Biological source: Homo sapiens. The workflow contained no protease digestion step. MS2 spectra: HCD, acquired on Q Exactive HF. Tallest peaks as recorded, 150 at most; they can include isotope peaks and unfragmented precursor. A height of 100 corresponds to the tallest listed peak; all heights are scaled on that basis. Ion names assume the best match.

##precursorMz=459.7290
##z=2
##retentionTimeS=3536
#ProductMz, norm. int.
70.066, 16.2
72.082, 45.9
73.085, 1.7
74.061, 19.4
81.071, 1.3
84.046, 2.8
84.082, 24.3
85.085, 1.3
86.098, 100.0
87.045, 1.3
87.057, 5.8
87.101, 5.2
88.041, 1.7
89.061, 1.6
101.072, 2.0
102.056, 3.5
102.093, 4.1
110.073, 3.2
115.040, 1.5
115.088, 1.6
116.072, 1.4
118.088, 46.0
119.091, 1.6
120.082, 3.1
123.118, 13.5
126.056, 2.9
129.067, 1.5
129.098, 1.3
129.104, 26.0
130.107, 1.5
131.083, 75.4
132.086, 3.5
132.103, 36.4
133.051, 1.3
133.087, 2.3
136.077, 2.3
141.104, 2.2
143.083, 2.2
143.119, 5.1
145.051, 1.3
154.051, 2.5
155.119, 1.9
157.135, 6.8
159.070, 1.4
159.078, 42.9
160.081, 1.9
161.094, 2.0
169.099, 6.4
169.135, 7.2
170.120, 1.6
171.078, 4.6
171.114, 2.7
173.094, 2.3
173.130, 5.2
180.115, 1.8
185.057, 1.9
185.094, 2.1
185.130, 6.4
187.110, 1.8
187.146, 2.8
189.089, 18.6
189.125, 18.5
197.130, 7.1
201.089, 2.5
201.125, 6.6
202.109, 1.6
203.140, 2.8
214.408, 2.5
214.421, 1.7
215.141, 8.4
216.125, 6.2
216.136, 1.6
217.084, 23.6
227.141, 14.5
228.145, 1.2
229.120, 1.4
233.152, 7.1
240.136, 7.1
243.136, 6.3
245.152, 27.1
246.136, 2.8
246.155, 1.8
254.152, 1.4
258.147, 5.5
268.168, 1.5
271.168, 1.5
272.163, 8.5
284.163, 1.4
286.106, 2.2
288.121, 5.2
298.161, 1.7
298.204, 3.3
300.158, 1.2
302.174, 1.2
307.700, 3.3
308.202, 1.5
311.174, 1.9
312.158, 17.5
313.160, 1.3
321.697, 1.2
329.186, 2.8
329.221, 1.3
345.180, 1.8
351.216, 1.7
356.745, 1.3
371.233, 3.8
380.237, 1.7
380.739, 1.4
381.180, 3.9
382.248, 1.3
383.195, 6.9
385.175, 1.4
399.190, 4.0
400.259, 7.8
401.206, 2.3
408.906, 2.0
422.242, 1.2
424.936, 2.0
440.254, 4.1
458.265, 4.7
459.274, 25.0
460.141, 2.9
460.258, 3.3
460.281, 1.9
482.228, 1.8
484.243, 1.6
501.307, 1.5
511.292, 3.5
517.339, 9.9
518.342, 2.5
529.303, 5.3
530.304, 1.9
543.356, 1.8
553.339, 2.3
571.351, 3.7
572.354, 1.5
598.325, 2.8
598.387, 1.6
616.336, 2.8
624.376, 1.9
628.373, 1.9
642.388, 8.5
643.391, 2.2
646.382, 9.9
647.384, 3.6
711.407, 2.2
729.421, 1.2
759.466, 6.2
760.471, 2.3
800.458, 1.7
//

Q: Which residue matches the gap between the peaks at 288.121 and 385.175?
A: The spacing of 97.054 matches proline (P), whose residue mass is 97.053.

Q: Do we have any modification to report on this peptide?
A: None.

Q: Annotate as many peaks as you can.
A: 70.066 -> immonium P | 72.082 -> immonium V | 73.085 -> immonium V iso1 | 74.061 -> immonium T | 84.046 -> immonium E-H2O | 86.098 -> immonium L/I | 87.101 -> immonium L/I iso1 | 88.041 -> immonium D | 102.056 -> immonium E | 132.103 -> y1 | 189.089 -> a2 | 215.141 -> y2-H2O | 217.084 -> b2 | 233.152 -> y2 | 268.168 -> int. APV | 288.121 -> b3 | 302.174 -> y3-H2O | 312.158 -> int. PVD | 313.160 -> int. PVD iso1 | 383.195 -> int. APVD | 385.175 -> b4 | 399.190 -> int. PVDS | 484.243 -> b5

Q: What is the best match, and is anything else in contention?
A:
1. SEAPVDSTL - almost certain

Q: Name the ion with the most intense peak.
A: The peak at m/z 86.098 is assigned to immonium L/I, which represents the immonium ion of leucine or isoleucine.

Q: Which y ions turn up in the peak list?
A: y1 and y2.

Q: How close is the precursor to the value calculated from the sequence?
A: Referenced to the computed m/z of 459.7244, the error is +10.1 ppm.

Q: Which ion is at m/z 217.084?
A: m/z 217.084 represents b2, namely the first 2 residues (SE), charge 1+.